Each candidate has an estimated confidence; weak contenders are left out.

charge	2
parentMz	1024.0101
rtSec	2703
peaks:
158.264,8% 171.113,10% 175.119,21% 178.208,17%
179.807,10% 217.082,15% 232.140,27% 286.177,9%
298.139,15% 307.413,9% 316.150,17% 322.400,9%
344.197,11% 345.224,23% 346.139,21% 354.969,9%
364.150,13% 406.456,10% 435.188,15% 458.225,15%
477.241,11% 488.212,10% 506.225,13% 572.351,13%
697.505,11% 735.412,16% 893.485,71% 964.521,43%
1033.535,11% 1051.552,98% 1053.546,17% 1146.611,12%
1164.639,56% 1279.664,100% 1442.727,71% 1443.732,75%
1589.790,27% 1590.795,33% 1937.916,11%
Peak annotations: internal-AV 171.11 | y1+ 175.12 | internal-DT 217.08 | y2+ 232.14 | internal-VDT-H2O 298.14 | internal-VDT 316.15 | y3+ 345.22 | internal-DTF-H2O 346.14 | internal-DTF 364.15 | b5+ 458.23 | y5+ 572.35 | y6+ 735.41 | y8+ 893.49 | y9+ 964.52 | y10-H2O+ 1033.54 | y10+ 1051.55 | y11+ 1164.64 | y12+ 1279.66 | y13+ 1442.73 | y13+ isotope 1443.73 | y14+ 1589.79 | y14+ isotope 1590.80
Matches:
1. AAVDTFYDLSAGTYNIIGR (prob. 99%)
Mods: none | Theoretical neutral mass: 2046.0058 Da | Precursor error: -0.1 ppm | Matched intensity: 80% | Backbone bonds with an ion: 12 of 18 | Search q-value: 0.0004 | Protein's organism: Flavobacterium johnsoniae | Neutral mass: 2046.006 Da | Cleavage: one end was not made by the enzyme | Stretches of unproven order: A1-T5, G12-T13, N15-I16

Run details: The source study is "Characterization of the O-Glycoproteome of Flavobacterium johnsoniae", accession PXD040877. The biological material was derived from Flavobacterium johnsoniae UW101. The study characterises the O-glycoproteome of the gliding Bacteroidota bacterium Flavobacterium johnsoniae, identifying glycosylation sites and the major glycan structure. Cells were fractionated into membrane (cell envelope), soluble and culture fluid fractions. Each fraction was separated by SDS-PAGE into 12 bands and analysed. The proteins were cleaved with trypsin. The measurements were made on Orbitrap Fusion Lumos.